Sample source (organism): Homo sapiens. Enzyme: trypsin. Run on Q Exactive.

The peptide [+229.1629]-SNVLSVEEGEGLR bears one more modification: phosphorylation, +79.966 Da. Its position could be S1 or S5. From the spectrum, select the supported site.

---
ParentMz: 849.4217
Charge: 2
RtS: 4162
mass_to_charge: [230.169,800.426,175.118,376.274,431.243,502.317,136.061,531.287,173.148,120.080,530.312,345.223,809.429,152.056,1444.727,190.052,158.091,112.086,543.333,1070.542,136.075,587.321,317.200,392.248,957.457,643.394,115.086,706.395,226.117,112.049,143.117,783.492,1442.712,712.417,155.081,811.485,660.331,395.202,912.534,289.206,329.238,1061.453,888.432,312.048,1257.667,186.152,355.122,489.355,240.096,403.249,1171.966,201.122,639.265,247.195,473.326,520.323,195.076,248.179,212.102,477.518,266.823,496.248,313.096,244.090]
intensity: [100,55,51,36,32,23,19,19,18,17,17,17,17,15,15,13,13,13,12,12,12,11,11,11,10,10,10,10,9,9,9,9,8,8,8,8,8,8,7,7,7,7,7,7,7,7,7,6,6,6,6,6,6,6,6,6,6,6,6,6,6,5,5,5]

A fit to b1 at 317.200, b2 at 431.243 and b3 at 530.312 is obtained with S5 and not with S1. The site is S5, that is, [+229.1629]-SNVLS[+79.9663]VEEGEGLR.

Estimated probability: 99%
Peak identities:
112.086,imm. R-NH3
158.091,y1-NH3
175.118,y1
230.169,intact tag
244.090,GEG internal
289.206,a1
317.200,b1
345.223,y3
403.249,a2
431.243,b2
502.317,a3
530.312,b3
531.287,y5
643.394,b4
660.331,y6
712.417,b5-H3PO4
800.426,prec-H3PO4++
811.485,b6-H3PO4
888.432,y8
957.457,y9-H3PO4
1070.542,y10-H3PO4